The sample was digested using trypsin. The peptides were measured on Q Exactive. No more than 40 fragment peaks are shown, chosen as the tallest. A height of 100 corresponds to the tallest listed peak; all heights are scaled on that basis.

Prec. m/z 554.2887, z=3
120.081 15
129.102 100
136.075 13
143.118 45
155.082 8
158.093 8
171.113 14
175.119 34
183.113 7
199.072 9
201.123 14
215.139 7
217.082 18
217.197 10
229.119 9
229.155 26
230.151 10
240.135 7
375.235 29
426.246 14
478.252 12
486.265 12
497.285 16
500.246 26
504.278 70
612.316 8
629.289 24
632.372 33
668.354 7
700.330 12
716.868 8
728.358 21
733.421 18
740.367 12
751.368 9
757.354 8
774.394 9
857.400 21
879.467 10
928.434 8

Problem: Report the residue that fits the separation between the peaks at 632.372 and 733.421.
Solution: They sit 101.049 apart, and that matches threonine (T) (residue mass 101.048).

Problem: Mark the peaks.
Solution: y1 = 175.119 | y3 = 375.235 | y4 = 504.278 | y5 = 632.372 | y6 = 733.421 | y12²⁺ = 716.868 | y12³⁺ = 478.252 | y13²⁺ = 774.394 | b2 = 229.119 | b6 = 728.358 | b7 = 857.400 | b8 = 928.434 | y1-NH3 = 158.093 | y4-H2O = 486.265 | a2 = 201.123 | internal-DLRD = 500.246

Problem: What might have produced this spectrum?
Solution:
#1 LDLRDDEATKESLR: firm